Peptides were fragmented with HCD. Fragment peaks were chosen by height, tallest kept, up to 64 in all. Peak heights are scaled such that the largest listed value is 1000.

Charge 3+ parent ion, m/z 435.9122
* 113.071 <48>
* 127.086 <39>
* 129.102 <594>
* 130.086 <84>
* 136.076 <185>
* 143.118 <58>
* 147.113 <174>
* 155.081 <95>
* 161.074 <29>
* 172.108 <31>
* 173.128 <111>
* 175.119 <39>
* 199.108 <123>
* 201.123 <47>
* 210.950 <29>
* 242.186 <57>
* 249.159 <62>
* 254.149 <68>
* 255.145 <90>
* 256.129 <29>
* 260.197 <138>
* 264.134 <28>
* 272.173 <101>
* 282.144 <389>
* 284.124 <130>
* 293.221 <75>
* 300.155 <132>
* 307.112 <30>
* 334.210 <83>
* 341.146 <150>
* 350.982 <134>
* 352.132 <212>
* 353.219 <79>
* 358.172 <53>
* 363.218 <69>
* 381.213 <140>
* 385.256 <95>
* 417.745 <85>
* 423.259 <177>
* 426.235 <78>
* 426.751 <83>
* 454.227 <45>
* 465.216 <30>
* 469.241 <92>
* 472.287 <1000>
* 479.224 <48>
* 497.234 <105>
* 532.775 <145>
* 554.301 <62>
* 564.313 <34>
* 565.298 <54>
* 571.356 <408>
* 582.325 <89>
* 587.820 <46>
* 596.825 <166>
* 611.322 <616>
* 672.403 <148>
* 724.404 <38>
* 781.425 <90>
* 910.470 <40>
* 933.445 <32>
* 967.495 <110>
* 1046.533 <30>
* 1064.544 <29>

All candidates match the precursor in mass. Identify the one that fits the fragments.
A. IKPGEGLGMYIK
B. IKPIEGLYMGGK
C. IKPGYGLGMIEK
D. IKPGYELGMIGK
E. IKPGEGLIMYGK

The peptide is IKPGEGLGMYIK (A). Ion matches (b and y): 15 for A, 6 for B, 7 for C, 7 for D and 11 for E.

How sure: 99%
Identified fragments: 129.10 y1-H2O; 130.09 y1-NH3; 136.08 imm(Y); 147.11 y1; 242.19 b2; 254.15 b5-H2O²⁺; 260.20 y2; 282.14 int EGL-H2O; 284.12 int PGE; 300.16 int EGL; 341.15 int PGEG; 352.13 int GMY; 423.26 y3; 454.23 int PGEGL; 465.22 int LGMY; 532.78 y10²⁺; 554.30 y4; 564.31 b6-H2O; 565.30 b6-NH3; 582.33 b6; 587.82 y11-H2O²⁺; 596.83 y11²⁺; 611.32 y5; 724.40 y6; 781.43 y7; 910.47 y8; 967.50 y9; 1046.53 b10; 1064.54 y10